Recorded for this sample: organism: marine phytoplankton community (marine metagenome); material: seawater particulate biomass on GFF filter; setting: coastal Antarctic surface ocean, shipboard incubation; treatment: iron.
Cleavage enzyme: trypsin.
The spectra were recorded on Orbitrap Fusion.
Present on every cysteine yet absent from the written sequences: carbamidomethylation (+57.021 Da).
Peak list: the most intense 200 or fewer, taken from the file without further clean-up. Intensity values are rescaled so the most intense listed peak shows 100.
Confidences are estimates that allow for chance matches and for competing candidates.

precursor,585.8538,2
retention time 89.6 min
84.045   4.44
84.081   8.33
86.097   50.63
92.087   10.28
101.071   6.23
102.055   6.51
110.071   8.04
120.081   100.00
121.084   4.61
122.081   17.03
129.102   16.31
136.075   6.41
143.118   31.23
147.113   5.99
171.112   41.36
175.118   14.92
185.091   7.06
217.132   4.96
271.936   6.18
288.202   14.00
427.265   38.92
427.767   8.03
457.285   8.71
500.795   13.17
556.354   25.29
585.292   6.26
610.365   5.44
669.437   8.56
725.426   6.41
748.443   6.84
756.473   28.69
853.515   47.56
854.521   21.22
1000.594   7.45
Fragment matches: {"84.081": "Imm-K-NH3", "86.097": "Imm-L/I", "120.081": "Imm-F", "121.084": "Imm-F 13C", "129.102": "y1-H2O", "143.118": "a2", "147.113": "y1", "171.112": "b2", "185.091": "internal-PS", "427.265": "y8^2+", "427.767": "y8^2+ 13C", "457.285": "y4", "500.795": "y9^2+", "556.354": "y5", "610.365": "internal-PSIVGR", "669.437": "y6", "756.473": "y7", "853.515": "y8", "854.521": "y8 13C", "1000.594": "y9"}
Top candidate: AVFPSIVGRPK (prob. 99%)
Monoisotopic mass: 1169.6921 Da
Precursor error: +0.8 ppm
Matched intensity: 80%
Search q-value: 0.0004
Residues whose order the peaks leave open: A1-V2, G8-P10